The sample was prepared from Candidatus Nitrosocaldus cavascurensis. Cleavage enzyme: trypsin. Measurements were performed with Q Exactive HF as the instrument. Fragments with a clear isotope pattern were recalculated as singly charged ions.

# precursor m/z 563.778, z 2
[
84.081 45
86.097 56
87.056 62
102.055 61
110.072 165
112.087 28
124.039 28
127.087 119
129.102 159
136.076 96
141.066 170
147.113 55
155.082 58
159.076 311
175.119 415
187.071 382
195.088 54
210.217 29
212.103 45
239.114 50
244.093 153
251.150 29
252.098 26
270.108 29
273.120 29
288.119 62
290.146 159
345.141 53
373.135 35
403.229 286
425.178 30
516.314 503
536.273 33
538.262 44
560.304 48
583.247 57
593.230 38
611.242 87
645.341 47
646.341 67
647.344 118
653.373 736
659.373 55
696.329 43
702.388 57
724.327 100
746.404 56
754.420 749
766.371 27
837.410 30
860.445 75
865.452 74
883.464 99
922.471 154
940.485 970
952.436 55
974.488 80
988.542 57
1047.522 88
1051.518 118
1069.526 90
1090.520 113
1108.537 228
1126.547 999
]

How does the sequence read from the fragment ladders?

Since the precursor at m/z 563.778 has charge 2+, its neutral mass is 1125.541 Da.

y ladder, starting at 19.018 for water plus a proton, read from the C-terminus:
y1 175.119: +156.101 = R
y2 290.146: +115.027 = D
y3 403.229: +113.083 = L/I
y4 516.314: +113.085 = L/I
y5 653.373: +137.059 = H
y6 754.420: +101.047 = T
y7 883.464: +129.044 = E
y8 940.485: +57.021 = G
y9 1069.526: +129.041 = E
Subtracting the last y ion from MH+: 57.02 = G

b ladder (N-terminus first), start = proton (1.007):
b? 187.071: +186.064 = tentatively W, or A + D, or E + G, order unknown
b? 244.093: +57.022 = G
b? 373.135: +129.042 = E
b? 611.242: +238.107 = tentatively H + T, order unknown
b? 724.327: +113.085 = L/I
b? 837.410: +113.083 = L/I
b? 952.436: +115.026 = D
The gap from the last b ion to the whole peptide (MH+, less water) is 156.10, which corresponds to R

The spectrum matches GEGETHLIDR, whose calculated mass is 1125.541 Da. The mass differences alone cannot distinguish L from I.

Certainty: 0.99
Marked peaks: 86.097: imm L/I, 102.055: imm E, 110.072: imm H, 112.087: imm R-NH3, 159.076: a2, 175.119: y1, 187.071: b2, 239.114: int. TH, 244.093: b3, 251.150: int. HL, 270.108: int. GET-H2O, 273.120: y2-NH3, 288.119: int. GET, 290.146: y2, 345.141: a4, 373.135: b4, 403.229: y3, 425.178: int. GETH, 516.314: y4, 583.247: a6, 593.230: b6-H2O, 611.242: b6, 653.373: y5, 696.329: a7, 724.327: b7, 754.420: y6, 837.410: b8, 865.452: y7-H2O, 883.464: y7, 922.471: y8-H2O, 940.485: y8, 952.436: b9, 1051.518: y9-H2O, 1069.526: y9, 1126.547: p